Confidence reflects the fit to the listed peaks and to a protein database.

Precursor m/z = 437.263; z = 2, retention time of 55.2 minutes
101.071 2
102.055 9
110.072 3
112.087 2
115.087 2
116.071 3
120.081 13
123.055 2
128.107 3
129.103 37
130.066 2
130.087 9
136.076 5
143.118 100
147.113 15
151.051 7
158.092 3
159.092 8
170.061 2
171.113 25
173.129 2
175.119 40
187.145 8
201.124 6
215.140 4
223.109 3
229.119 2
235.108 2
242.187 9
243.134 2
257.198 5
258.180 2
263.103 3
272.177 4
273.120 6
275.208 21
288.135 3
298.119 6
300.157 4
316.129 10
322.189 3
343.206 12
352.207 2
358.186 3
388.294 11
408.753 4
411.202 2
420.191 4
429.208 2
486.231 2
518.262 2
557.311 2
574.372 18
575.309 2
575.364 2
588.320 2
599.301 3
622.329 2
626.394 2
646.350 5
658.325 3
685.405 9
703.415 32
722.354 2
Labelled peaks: 147.113 is y1, 275.208 is y2, 388.294 is y3, 574.372 is y4, 703.415 is y5, 352.207 is y5 2+, 408.753 is y6 2+, 171.113 is b2, 300.157 is b3, 486.231 is b4, 129.103 is y1-H2O, 130.087 is y1-NH3, 257.198 is y2-H2O, 258.180 is y2-NH3, 685.405 is y5-H2O, 343.206 is y5-H2O 2+, 143.118 is a2, 215.140 is int(LE-CO), 242.187 is int(LK), 243.134 is int(LE), 288.135 is int(EW-CO), 298.119 is int(EW-H2O), 316.129 is int(EW), 557.311 is int(EWLK), 102.055 is immonium E, 159.092 is immonium W
Candidate: GLEWLKK (confident)
Modifications: none; Calculated mass: 872.5120 Da; Intensity explained: 68%; Protein match: Uncharacterized protein (A0A8R2AJ32); Location: 142-148; Observed mass: 872.511 Da

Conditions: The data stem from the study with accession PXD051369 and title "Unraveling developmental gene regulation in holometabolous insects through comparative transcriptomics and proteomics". organism=Bombyx mori. The sample: material: whole animal; time: pupa, day 3 post-pupation; stage: pupa. The protein sample was treated with trypsin for digestion. Spectra were acquired by HCD fragmentation; the instrument was Orbitrap Exploris 480.